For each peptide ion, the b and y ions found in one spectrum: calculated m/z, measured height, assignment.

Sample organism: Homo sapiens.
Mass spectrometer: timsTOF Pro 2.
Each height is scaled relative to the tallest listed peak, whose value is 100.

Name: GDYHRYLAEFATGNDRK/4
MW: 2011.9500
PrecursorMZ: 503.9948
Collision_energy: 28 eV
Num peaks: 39
266.646 7 y4(2+)
295.156 10 y5(2+)
303.214 13 y2
315.143 6 b5(2+)
336.119 3 b3
345.680 14 y6(2+)
381.199 6 y7(2+)
396.675 15 b6(2+)
418.241 17 y3
453.217 25 b7(2+)
454.733 7 y8(2+)
473.178 4 b4
488.735 30 b8(2+)
519.254 3 y9(2+)
532.284 30 y4
553.257 100 b9(2+)
554.773 8 y10(2+)
589.305 81 y5
611.315 3 y11(2+)
626.791 38 b10(2+)
629.279 15 b5
662.309 13 b11(2+)
690.353 70 y6
712.833 3 b12(2+)
741.344 3 b13(2+)
761.390 27 y7
770.897 5 y13(2+)
792.342 11 b6
839.426 1 y14(2+)
855.879 1 b15(2+)
905.426 6 b7
908.458 9 y8
976.464 8 b8
978.472 2 y16(2+)
1037.501 1 y9
1105.506 21 b9
1108.538 1 y10
1252.575 4 b10
1323.612 1 b11

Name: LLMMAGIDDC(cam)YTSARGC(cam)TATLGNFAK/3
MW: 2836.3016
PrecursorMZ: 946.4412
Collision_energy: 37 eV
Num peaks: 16
358.216 25 b3
489.256 45 b4
560.294 60 b5
617.315 76 b6
727.364 100 y14(2+)
730.399 29 b7
845.426 68 b8
849.886 60 b15(2+)
960.453 51 b9
1044.454 13 b19(2+)
1054.462 58 y19(2+)
1111.004 69 y20(2+)
1139.515 54 y21(2+)
1175.034 79 y22(2+)
1240.554 60 y23(2+)
1306.074 68 y24(2+)

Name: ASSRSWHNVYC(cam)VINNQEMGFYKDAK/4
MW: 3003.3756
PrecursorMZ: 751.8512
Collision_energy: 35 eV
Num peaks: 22
406.694 100 b7(2+)
463.715 69 b8(2+)
513.249 99 b9(2+)
594.781 52 b10(2+)
624.335 29 y5
674.796 91 b11(2+)
675.321 38 b6
724.330 52 b12(2+)
771.404 64 y6
780.872 74 b13(2+)
828.425 39 y7
828.906 84 y14(2+)
894.915 46 b15(2+)
908.921 86 y15(2+)
958.945 70 b16(2+)
959.466 26 y8
1025.491 51 b9
1088.508 38 y9
1097.009 54 y18(2+)
1188.554 52 b10
1258.578 53 y20(2+)
1444.653 31 y12

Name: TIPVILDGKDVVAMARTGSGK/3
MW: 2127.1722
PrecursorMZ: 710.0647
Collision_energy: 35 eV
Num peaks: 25
312.192 85 b3
439.729 69 y9(2+)
489.263 100 y10(2+)
538.798 76 y11(2+)
596.311 45 y12(2+)
605.337 31 y6
637.428 43 b6
660.359 71 y13(2+)
676.374 93 y7
688.869 74 y14(2+)
726.910 17 b14(2+)
746.383 73 y15(2+)
752.455 59 b7
762.429 75 b15(2+)
802.925 80 y16(2+)
807.414 37 y8
859.467 67 y17(2+)
878.451 71 y9
909.001 57 y18(2+)
957.527 79 y19(2+)
963.030 50 b19(2+)
977.520 39 y10
1052.599 13 b10
1191.615 21 y12
1376.731 24 y14

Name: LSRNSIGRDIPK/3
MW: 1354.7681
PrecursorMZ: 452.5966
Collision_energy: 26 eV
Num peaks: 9
357.250 58 y3
500.270 86 b9(2+)
500.283 73 y9(2+)
556.812 62 b10(2+)
558.299 34 b5
621.849 100 y11(2+)
671.383 53 b6
728.405 61 b7
999.558 4 y9

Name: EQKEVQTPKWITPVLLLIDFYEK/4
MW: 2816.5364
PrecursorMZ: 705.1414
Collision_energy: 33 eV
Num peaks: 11
586.287 100 y4
701.314 44 y5
734.893 57 b12(2+)
742.373 50 b6
814.398 61 y6
832.954 70 b14(2+)
875.495 77 y14(2+)
927.482 29 y7
946.038 73 b16(2+)
1040.566 60 y8
1349.771 74 y11

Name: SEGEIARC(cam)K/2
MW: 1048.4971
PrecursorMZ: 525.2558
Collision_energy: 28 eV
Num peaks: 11
217.082 23 b2
274.103 46 b3
307.143 38 y2
403.146 43 b4
463.245 50 y3
516.230 68 b5
534.282 42 y4
647.366 100 y5
743.368 21 b7
776.408 27 y6
833.430 57 y7

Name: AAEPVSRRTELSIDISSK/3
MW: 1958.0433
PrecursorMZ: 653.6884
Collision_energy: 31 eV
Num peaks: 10
434.243 88 b8(2+)
434.261 80 y4
549.289 36 y5
649.347 100 b12(2+)
711.378 72 b7
763.402 89 b14(2+)
862.488 62 y8
863.460 42 b16(2+)
906.976 62 b17(2+)
1092.578 78 y10

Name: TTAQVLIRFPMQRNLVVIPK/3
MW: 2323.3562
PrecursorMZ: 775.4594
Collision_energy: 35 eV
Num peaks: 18
244.166 35 y2
357.250 67 y3
442.272 38 b8(2+)
501.267 25 b5
647.887 20 y11(2+)
693.882 23 b12(2+)
771.932 34 b13(2+)
782.513 17 y7
828.954 38 b14(2+)
883.536 20 b8
885.496 38 b15(2+)
912.556 32 y15(2+)
935.030 26 b16(2+)
962.090 19 y16(2+)
984.564 59 b17(2+)
1026.119 14 y17(2+)
1041.106 100 b18(2+)
1386.756 6 b12

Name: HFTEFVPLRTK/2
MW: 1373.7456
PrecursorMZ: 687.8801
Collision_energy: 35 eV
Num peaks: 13
285.135 100 b2
386.182 49 b3
404.262 47 y3
515.225 44 b4
614.398 41 y5
662.293 38 b5
713.467 55 y6
761.362 44 b6
860.535 30 y7
971.499 31 b8
989.578 48 y8
1090.625 93 y9
1237.694 19 y10

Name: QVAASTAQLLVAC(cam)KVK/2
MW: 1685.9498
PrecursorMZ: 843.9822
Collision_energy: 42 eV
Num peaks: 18
228.134 100 b2
370.208 29 b4
534.307 36 y4
558.288 52 b6
605.344 55 y5
629.325 79 b7
704.412 39 y6
817.496 39 y7
870.468 59 b9
930.581 54 y8
983.552 55 b10
1058.639 29 y9
1082.620 20 b11
1129.676 46 y10
1230.724 62 y11
1317.756 31 y12
1388.793 48 y13
1459.830 34 y14

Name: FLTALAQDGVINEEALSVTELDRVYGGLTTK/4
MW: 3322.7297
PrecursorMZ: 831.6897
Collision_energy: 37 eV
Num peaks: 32
261.160 39 b2
362.207 61 b3
433.245 39 b4
519.314 40 y5
546.329 62 b5
576.335 30 y6
611.843 46 y11(2+)
617.366 29 b6
676.364 29 y12(2+)
726.888 92 y13(2+)
739.398 39 y7
745.424 16 b7
776.422 65 y14(2+)
819.938 71 y15(2+)
860.451 42 b8
876.481 53 y16(2+)
911.999 62 y17(2+)
917.473 44 b9
976.520 68 y18(2+)
994.568 34 y9
1016.541 49 b10
1041.042 46 y19(2+)
1098.063 100 y20(2+)
1129.625 35 b11
1154.605 41 y21(2+)
1222.679 19 y11
1232.650 16 y23(2+)
1243.642 24 b23(2+)
1243.668 25 b12
1290.164 25 y24(2+)
1481.772 19 y28(2+)
1538.796 19 b29(2+)